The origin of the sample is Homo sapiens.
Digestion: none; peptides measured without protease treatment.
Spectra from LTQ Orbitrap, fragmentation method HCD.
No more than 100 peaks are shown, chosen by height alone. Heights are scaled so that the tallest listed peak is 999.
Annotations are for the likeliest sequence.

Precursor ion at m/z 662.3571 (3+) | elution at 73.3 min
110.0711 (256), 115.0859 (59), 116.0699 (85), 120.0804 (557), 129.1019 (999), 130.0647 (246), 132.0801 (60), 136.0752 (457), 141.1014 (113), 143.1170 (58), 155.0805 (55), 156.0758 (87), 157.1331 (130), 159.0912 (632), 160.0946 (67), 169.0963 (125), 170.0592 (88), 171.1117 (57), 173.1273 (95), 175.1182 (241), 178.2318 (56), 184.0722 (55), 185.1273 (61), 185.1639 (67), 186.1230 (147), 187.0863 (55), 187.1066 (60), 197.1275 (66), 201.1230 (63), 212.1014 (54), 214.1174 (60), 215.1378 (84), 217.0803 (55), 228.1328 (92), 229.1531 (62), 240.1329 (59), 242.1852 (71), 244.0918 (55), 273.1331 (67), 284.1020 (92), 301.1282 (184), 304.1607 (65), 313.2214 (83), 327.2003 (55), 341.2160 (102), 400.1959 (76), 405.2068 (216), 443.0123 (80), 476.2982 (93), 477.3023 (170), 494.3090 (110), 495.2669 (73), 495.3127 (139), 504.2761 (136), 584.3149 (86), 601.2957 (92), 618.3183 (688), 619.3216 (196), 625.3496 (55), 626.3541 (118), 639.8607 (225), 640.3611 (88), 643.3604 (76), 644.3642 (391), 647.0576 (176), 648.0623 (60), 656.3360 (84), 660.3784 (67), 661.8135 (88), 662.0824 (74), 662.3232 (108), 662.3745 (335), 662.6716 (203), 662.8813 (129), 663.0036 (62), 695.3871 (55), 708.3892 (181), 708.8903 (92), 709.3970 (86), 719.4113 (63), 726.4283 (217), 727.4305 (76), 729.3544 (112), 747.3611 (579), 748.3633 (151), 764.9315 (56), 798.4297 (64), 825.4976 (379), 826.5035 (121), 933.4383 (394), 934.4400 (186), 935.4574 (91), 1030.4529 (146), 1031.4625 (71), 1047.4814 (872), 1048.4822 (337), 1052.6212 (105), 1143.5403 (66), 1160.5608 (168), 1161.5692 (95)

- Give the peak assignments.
  imm. W (159.0912); imm. W M+1 (160.0946); y1 (175.1182); b2 (242.1852); y2 (304.1607); b3 (313.2214); internal NVI (327.2003); internal WNV (400.1959); y3 (405.2068); y4 (504.2761); y5-NH3 (601.2957); y5 (618.3183); y5 M+1 (619.3216); b6 (726.4283); b6 M+1 (727.4305); y6-H2O (729.3544); y6 (747.3611); y6 M+1 (748.3633); b7 (825.4976); b7 M+1 (826.5035); y7 (933.4383); y7 M+1 (934.4400); y8-NH3 (1030.4529); y8-NH3 M+1 (1031.4625); y8 (1047.4814); y8 M+1 (1048.4822); b9 (1052.6212); y9-NH3 (1143.5403); y9 (1160.5608); y9 M+1 (1161.5692)

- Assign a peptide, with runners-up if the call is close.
  LKAIWNVINWENVTER (very high, 99%)

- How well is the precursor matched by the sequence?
  Calculated m/z: 662.3583; error: -1.8 ppm.

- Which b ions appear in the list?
  b2, b3, b6, b7 and b9.

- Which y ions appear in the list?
  y1, y2, y3, y4, y5, y6, y7, y8 and y9.